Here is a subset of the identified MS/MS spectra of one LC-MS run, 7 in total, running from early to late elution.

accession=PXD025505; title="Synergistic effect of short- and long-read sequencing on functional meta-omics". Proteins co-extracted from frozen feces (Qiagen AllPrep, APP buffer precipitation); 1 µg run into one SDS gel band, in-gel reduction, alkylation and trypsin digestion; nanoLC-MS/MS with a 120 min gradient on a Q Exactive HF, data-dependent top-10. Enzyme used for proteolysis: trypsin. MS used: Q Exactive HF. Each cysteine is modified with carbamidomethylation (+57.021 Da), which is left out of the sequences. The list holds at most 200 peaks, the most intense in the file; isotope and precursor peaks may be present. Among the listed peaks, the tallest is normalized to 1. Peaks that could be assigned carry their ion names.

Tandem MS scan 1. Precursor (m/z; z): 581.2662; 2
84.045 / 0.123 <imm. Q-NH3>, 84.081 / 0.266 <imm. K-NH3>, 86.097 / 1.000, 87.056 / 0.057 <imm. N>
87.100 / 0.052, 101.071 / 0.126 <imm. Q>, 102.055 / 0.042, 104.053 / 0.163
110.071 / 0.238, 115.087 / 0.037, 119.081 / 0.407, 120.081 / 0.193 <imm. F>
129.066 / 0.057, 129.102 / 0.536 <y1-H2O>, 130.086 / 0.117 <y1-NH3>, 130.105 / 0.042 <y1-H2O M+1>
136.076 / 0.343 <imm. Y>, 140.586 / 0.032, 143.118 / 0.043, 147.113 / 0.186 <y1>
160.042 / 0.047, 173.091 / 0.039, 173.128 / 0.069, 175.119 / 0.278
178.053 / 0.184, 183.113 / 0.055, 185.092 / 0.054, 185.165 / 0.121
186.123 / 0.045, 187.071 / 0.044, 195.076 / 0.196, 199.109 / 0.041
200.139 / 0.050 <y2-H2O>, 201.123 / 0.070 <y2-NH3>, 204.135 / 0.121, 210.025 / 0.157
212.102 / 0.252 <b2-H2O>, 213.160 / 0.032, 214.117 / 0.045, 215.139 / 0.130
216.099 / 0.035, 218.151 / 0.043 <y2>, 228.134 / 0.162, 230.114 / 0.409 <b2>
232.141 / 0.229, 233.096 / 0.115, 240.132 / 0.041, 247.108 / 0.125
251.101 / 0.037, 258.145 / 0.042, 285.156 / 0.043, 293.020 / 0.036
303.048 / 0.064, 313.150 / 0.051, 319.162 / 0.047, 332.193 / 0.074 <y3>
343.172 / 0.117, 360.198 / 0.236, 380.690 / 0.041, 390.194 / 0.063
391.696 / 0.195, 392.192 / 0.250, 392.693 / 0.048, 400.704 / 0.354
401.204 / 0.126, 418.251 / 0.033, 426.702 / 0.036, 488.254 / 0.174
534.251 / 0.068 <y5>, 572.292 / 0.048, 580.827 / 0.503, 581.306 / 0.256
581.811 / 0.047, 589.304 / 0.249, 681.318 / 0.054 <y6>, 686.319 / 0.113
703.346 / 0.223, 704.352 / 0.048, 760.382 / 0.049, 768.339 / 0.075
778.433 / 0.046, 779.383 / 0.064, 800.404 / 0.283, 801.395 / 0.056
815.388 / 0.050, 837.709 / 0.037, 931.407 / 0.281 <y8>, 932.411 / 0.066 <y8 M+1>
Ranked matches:
#1 TQYSFSDNAK via the M+1 peak (very high, 99%)
Neutral mass: 1160.518 Da (M+1 peak)

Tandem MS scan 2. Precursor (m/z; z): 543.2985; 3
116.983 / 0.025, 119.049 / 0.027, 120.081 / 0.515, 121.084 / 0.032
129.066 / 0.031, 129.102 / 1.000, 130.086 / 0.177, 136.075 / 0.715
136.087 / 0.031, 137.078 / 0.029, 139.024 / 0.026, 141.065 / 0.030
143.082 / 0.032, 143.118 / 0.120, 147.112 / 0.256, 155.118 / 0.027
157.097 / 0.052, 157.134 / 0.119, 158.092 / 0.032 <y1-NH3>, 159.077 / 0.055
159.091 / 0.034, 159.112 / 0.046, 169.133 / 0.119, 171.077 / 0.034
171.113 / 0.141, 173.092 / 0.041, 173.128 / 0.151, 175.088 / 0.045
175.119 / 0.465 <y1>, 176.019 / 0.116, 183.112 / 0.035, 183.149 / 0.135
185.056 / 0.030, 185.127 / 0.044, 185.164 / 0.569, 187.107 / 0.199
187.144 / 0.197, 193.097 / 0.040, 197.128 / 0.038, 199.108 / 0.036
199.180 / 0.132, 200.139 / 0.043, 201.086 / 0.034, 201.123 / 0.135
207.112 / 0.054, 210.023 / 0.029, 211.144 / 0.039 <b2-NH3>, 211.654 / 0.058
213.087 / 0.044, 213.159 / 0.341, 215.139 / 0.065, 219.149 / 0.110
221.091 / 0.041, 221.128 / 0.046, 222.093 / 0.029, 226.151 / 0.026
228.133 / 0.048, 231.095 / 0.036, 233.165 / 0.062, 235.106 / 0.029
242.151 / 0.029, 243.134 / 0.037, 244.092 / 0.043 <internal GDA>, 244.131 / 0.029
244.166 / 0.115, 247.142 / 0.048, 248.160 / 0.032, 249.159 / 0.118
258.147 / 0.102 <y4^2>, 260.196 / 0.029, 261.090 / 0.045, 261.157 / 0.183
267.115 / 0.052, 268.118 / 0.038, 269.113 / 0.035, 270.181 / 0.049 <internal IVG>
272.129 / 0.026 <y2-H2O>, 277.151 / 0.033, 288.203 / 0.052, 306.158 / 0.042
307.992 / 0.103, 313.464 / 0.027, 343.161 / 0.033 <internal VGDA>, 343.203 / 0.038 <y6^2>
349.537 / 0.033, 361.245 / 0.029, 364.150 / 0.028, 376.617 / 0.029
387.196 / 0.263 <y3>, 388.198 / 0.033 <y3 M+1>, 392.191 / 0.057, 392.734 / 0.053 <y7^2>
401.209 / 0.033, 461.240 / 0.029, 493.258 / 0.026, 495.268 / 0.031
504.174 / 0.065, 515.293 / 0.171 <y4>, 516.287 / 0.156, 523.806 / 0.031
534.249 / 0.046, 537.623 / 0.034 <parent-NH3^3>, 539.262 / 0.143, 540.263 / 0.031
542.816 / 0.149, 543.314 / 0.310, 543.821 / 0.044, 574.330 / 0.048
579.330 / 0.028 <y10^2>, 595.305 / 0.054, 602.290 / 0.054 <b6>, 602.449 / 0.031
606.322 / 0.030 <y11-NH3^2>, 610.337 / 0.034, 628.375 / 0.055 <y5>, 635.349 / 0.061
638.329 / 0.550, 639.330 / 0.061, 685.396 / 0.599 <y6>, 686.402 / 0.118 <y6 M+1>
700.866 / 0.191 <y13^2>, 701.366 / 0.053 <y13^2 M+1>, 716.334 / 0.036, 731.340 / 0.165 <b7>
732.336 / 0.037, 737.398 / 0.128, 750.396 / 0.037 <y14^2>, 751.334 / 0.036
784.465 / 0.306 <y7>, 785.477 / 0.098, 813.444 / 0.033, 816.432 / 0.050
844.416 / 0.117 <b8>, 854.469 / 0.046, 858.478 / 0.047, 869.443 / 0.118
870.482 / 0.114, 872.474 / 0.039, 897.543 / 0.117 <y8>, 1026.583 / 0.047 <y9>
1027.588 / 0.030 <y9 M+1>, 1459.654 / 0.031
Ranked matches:
#1 KVGDAMEIVGIKPDR (very high, 99%)
Neutral mass: 1626.874 Da
Specificity: one end was not made by the enzyme

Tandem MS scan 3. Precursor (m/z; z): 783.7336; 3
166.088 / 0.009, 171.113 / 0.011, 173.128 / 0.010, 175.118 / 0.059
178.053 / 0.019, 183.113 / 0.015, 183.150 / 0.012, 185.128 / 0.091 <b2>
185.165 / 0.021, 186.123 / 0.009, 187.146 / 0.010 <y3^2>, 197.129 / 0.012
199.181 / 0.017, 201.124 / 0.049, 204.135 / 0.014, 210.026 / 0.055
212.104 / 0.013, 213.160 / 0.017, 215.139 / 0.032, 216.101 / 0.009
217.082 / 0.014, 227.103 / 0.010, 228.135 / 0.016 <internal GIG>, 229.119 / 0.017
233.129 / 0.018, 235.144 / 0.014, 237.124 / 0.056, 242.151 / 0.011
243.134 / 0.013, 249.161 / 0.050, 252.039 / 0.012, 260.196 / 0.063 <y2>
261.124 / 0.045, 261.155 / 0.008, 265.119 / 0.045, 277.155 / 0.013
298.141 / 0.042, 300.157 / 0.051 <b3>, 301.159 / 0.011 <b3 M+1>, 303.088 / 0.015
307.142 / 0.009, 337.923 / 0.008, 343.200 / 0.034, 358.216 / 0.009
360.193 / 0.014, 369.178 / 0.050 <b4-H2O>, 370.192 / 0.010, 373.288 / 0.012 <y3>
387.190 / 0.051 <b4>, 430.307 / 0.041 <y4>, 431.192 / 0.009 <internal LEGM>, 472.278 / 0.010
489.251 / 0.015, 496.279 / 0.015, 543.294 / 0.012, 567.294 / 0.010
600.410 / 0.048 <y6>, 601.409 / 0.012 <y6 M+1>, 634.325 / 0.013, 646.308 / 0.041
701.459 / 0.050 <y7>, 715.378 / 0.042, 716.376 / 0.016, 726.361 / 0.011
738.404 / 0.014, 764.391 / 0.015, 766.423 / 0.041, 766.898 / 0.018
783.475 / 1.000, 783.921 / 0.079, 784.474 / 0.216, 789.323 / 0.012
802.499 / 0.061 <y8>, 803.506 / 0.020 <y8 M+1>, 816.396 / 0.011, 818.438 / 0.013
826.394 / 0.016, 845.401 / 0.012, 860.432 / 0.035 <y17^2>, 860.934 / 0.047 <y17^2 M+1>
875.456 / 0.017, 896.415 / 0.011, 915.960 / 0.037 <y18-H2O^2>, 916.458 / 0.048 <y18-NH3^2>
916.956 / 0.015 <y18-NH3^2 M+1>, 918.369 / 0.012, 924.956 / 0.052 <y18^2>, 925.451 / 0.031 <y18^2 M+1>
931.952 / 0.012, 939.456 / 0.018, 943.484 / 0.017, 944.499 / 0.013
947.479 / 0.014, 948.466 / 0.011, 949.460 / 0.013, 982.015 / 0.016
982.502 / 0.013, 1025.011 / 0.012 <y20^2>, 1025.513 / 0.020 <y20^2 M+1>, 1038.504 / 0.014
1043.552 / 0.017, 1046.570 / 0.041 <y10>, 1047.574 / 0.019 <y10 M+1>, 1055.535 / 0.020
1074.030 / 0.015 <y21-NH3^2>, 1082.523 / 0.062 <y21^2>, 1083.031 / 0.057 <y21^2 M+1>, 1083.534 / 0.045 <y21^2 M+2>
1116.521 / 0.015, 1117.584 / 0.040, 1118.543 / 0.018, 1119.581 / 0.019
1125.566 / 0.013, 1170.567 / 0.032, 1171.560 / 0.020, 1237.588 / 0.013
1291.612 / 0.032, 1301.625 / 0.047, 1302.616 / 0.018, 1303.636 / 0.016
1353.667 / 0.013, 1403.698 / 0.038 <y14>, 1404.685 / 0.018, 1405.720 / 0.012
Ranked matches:
#1 AIDSLEGMKGDNADETTGIGIIK via the M+1 peak (very high, 99%)
Neutral mass: 2348.179 Da (M+1 peak)

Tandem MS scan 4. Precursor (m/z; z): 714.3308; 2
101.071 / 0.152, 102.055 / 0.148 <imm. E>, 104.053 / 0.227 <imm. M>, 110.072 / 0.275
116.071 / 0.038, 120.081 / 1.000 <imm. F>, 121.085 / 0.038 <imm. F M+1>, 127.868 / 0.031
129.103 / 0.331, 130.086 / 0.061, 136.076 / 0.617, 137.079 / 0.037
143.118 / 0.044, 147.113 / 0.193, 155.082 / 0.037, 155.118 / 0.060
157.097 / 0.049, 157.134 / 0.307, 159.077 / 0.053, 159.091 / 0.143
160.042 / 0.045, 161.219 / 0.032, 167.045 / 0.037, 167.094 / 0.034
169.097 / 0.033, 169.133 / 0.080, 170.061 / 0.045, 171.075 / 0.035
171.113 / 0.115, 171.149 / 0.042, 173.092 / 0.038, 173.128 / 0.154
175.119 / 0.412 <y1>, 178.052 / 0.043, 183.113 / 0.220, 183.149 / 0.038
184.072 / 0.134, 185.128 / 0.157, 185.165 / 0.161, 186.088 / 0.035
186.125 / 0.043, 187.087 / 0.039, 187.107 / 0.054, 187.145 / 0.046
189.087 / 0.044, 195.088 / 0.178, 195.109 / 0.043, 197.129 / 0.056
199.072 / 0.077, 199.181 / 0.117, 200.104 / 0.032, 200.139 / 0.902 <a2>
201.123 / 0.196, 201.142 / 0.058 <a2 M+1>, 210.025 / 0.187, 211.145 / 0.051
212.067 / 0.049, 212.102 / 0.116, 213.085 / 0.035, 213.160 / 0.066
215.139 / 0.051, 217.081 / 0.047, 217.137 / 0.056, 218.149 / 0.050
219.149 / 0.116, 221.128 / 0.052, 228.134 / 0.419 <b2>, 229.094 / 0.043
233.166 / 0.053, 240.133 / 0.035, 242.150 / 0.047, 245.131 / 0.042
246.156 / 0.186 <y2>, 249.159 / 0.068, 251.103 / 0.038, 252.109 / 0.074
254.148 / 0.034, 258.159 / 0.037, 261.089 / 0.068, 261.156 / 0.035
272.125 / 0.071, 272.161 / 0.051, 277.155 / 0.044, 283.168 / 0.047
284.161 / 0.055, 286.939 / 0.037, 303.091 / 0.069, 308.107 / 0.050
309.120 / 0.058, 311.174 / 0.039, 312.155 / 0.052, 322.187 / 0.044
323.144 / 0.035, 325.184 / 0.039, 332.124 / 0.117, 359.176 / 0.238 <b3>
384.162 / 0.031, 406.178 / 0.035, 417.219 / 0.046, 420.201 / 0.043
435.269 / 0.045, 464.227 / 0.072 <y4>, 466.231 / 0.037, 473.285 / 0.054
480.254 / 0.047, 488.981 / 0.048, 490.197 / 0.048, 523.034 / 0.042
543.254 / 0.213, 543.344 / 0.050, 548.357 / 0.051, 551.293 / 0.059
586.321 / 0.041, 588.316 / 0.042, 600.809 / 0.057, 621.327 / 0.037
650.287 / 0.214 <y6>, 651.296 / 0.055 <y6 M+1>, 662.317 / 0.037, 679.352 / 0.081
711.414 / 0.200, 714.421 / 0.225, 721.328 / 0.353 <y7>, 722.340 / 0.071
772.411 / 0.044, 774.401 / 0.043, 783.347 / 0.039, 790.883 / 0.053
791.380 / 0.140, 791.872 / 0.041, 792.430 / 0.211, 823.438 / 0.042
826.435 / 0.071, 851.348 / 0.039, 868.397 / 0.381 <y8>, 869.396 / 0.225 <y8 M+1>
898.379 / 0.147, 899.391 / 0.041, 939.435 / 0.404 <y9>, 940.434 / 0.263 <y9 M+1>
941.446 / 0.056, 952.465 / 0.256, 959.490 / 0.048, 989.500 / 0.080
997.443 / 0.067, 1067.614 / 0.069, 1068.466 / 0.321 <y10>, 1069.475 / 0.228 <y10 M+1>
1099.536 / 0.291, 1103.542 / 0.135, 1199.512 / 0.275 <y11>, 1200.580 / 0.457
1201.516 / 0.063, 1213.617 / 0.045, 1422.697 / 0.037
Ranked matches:
#1 NLMEAFAGESMAR via the M+1 peak (very high, 99%)
Neutral mass: 1426.647 Da (M+1 peak)

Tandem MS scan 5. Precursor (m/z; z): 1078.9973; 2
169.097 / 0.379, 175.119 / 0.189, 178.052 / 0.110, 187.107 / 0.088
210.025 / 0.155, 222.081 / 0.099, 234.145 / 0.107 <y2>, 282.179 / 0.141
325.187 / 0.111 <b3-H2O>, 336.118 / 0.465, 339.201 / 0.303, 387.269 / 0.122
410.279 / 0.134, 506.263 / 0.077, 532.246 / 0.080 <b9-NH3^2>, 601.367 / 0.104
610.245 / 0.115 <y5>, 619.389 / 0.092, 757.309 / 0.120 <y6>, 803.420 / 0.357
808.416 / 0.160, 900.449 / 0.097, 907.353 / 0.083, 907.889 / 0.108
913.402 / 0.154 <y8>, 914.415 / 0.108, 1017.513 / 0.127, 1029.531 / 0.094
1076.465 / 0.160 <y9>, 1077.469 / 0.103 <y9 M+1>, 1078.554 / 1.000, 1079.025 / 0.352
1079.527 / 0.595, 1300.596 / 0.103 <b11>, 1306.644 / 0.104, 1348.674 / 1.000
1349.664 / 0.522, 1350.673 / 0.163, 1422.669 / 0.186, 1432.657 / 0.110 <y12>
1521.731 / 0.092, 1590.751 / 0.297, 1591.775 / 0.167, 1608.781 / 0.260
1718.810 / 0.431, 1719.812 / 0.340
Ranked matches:
#1 LTQHEDGWIYGVFCSESK via the M+1 peak (high, 90%)
Neutral mass: 2155.980 Da (M+1 peak)

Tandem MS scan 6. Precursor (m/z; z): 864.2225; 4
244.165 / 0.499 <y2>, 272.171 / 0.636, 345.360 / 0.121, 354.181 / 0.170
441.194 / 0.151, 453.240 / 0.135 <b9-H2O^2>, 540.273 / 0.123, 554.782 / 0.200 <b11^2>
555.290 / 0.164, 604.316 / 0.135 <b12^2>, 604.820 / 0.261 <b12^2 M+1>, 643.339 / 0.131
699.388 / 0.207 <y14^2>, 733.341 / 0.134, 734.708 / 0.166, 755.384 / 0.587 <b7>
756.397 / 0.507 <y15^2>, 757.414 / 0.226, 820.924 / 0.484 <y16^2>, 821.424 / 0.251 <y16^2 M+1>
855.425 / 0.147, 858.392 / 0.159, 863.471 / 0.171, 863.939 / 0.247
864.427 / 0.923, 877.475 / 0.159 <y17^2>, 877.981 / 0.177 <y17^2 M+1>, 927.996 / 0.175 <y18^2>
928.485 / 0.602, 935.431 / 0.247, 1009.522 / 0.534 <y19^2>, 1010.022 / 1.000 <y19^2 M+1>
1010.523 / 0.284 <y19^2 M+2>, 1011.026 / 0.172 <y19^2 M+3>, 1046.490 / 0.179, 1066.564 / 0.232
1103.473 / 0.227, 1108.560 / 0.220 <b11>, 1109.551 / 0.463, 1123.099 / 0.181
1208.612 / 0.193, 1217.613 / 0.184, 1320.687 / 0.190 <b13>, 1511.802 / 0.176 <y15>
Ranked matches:
#1 KPEETGLPAANVLIYTLENGATVVVRPSGTEPK via the M+3 peak (high, 90%)
Neutral mass: 3452.861 Da (M+3 peak)

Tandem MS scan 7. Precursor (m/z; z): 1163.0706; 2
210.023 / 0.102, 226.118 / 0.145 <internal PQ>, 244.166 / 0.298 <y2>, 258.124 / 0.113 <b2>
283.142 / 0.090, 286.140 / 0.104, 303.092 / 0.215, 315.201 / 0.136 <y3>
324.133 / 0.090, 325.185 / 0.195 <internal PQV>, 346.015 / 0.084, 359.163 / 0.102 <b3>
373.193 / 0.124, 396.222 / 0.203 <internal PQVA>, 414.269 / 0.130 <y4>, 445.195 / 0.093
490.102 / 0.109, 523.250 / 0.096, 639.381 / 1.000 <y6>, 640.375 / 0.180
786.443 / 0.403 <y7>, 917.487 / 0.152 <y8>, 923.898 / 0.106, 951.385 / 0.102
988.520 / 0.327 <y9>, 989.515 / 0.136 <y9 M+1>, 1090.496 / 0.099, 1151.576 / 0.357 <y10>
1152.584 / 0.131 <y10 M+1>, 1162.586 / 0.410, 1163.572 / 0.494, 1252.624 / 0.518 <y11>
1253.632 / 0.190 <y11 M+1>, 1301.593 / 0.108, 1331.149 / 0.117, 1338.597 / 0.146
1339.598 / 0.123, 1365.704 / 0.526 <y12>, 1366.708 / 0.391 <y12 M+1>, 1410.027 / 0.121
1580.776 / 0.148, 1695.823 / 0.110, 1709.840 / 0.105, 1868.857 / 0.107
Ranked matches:
#1 WATQEEDVLTYAMFPQVAPK via the M+1 peak (very high, 99%)
Neutral mass: 2324.127 Da (M+1 peak)